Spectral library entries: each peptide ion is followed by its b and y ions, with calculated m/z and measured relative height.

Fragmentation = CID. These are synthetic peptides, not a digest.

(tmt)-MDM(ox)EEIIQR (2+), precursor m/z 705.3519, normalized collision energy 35
303.178 4 y2
361.211 11 b1
416.262 5 y3
476.238 100 b2
529.346 51 y4
623.273 8 b3
658.388 32 y5
752.316 19 b4
787.431 6 y6
881.358 34 b5
934.466 60 y7
994.442 26 b6
1049.493 11 y8
1107.526 21 b7
1235.585 18 b8

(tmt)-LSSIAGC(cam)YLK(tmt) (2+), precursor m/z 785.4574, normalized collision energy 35
343.254 31 b1
376.276 51 y1
430.286 21 b2
489.360 32 y2
517.318 50 b3
630.402 57 b4
652.423 28 y3
701.440 60 b5
758.461 20 b6
812.454 19 y4
869.475 82 y5
918.492 20 b7
940.512 100 y6
1053.596 29 y7
1081.555 25 b8
1140.628 33 y8
1194.639 35 b9
1227.661 66 y9

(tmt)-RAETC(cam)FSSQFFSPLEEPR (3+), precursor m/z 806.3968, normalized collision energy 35
272.172 22 y2
293.679 2 b3^2
344.203 3 b4^2
370.701 3 y6^2
386.271 2 b1
401.214 8 y3
414.217 3 y7^2
424.218 3 b5^2
457.308 2 b2
497.753 6 b6^2
530.257 12 y4
541.269 9 b7^2
561.285 3 y9^2
584.785 15 b8^2
586.351 5 b3
625.314 5 y10^2
643.341 8 y5
648.814 93 b9^2
668.830 2 y11^2
687.399 4 b4
712.346 3 y12^2
722.348 80 b10^2
740.394 65 y6
785.880 14 y13^2
795.882 27 b11^2
827.426 56 y7
839.398 45 b12^2
847.429 4 b5
887.925 5 b13^2
916.420 2 y15^2
944.467 13 b14^2
974.494 64 y8
980.941 2 y16^2
994.498 9 b6
1008.988 38 b15^2
1016.459 3 y17^2
1073.509 100 b16^2
1081.530 6 b7
1121.563 41 y9
1168.562 7 b8
1249.621 6 y10
1296.620 10 b9
1336.653 6 y11
1423.685 2 y12
1443.689 5 b10
1590.757 3 b11
1677.789 4 b12

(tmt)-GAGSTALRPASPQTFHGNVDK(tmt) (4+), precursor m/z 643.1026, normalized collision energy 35
376.276 28 y1
449.751 16 y6^2
457.912 2 y10^3
472.280 19 b8^2
491.303 28 y2
502.282 1 b4
523.285 4 y7^2
542.953 4 y13^3
556.325 4 b10^2
573.809 4 y8^2
590.371 18 y3
594.986 15 y14^3
599.841 17 b11^2
603.330 14 b5
622.666 34 b17^3
632.681 8 y15^3
660.680 14 b18^3
674.367 5 b6
686.365 4 y10^2
693.703 22 b19^3
704.414 18 y4
712.396 25 b13^2
729.881 2 y11^2
732.045 38 b20^3
738.061 4 y19^3
761.435 56 y5
762.920 52 b14^2
765.399 1 y12^2
787.451 3 b7
813.925 25 y13^2
836.454 100 b15^2
891.976 1 y14^2
898.494 10 y6
904.984 5 b16^2
1045.563 1 y7

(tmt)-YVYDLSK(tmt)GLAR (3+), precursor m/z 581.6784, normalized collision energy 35
175.119 1 y1
393.234 3 b1
487.321 100 y7^2
492.302 4 b2
544.835 1 y8^2
626.367 3 y9^2
655.365 2 b3
664.387 3 b7^2
675.901 6 y10^2
692.897 8 b8^2
749.440 8 b9^2
770.392 39 b4
784.958 13 b10^2

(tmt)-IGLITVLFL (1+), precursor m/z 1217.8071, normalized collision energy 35
400.276 7 b2
513.360 14 b3
626.444 26 b4
727.492 33 b5
818.539 2 y7
826.560 62 b6
939.644 100 b7
1086.712 72 b8